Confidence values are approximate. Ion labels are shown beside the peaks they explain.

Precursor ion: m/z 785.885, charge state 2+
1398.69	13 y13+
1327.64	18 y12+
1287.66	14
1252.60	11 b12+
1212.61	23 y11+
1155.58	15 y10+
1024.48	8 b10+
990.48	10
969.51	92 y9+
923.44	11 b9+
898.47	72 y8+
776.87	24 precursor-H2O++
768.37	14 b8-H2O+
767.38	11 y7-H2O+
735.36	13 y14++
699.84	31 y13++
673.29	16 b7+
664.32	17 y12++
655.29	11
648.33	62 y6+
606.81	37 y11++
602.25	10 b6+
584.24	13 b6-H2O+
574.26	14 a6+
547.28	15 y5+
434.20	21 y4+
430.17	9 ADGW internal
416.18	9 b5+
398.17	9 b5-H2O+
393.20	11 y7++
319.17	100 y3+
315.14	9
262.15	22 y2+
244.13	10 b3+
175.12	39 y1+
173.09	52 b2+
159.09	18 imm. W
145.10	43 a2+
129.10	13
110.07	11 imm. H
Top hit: TAADGWALHTIDGSR (confidence 99%)
Mods: none | Elemental formula: C67H103N21O23 | Calculated monoisotopic mass: 1569.7536 Da | Bond coverage: 14 of 14 | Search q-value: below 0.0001 | From protein: Methionine aminopeptidase (map, Q0RJD0) | Residues: 219-233 | Taxon: Frankia alni | Measured neutral mass: 1569.755 Da

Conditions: The sample comes from Frankia alni ACN14a. Experimental condition: strain: ACN14a. The protease here was trypsin. Acquired on Q Exactive.